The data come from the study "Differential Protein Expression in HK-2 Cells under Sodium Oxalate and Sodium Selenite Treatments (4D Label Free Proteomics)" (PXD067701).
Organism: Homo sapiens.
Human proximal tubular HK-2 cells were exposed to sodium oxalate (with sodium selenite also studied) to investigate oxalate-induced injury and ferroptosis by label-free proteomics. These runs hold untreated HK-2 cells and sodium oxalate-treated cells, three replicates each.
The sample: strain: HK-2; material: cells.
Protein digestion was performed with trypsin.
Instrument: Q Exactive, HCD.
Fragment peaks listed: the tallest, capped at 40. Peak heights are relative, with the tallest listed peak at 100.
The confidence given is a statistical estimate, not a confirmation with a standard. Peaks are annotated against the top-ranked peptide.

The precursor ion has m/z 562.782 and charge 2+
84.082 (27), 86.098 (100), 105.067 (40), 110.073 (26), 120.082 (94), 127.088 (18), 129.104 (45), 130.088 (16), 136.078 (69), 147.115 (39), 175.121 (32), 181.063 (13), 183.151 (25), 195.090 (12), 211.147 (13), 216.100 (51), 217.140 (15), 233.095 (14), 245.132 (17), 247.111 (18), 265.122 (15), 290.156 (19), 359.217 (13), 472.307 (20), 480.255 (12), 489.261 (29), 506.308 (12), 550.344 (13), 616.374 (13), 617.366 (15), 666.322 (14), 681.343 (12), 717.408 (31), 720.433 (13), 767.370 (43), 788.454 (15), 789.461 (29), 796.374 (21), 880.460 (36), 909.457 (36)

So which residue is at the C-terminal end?
Lysine [K].

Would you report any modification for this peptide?
Yes, report carbamidomethylation on C5.

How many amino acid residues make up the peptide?
9 residues long.

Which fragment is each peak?
y1 (147.115), y5 (681.343), y6 (796.374), y7 (909.457), b2 (216.100), y1-H2O (129.104), y1-NH3 (130.088), Imm-K-NH3 (84.082), Imm-L/I (86.098), Imm-F (120.082)

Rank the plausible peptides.
SQLDC(cam)NFLK (very strong, 99%)

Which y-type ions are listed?
y1, y5, y6 and y7.